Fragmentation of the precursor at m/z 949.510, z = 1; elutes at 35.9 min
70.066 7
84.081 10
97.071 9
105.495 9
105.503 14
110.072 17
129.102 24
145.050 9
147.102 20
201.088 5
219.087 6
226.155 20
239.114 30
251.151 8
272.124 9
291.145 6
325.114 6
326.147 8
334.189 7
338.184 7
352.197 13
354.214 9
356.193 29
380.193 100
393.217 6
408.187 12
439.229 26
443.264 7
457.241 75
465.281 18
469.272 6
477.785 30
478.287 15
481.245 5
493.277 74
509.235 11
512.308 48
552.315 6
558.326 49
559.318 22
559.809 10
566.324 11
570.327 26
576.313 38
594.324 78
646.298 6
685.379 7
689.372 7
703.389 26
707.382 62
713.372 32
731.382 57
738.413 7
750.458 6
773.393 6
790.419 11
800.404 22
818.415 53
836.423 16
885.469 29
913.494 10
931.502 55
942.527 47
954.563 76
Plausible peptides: {"IEHITHSL": "highly likely, 90%", "LEHITHSL": "less likely, 5%"}
The I/L forms fit the peaks equally well.
Formula: C42H68N12O13 | Calculated mass: 948.5029 Da | Intensity explained: 60% | Bond coverage: 7 of 7 | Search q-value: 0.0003
Explained peaks, assuming the first:
- 110.072: imm(H)
- 239.114: internal-TH
- 251.151: internal-HI
- 326.147: internal-THS
- 338.184: y3-H2O
- 352.197: a3
- 356.193: y3
- 380.193: b3
- 439.229: y4-H2O
- 457.241: y4
- 465.281: a4
- 493.277: b4
- 552.315: y5-H2O
- 570.327: y5
- 576.313: b5-H2O
- 594.324: b5
- 689.372: y6-H2O
- 703.389: a6
- 707.382: y6
- 713.372: b6-H2O
- 731.382: b6
- 790.419: a7
- 800.404: b7-H2O
- 818.415: b7
- 836.423: y7
- 931.502: p-H2O

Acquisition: The sample under study is from Homo sapiens. Conditions of this sample: strain: HMy2.C1R transfected with HLA-B*40:02; material: B lymphoblastoid cells; extract: HLA class I-bound peptides (W6/32 immunoaffinity, acid elution). No protease step here; the peptides were measured undigested. Recorded with HCD fragmentation (instrument: Q Exactive).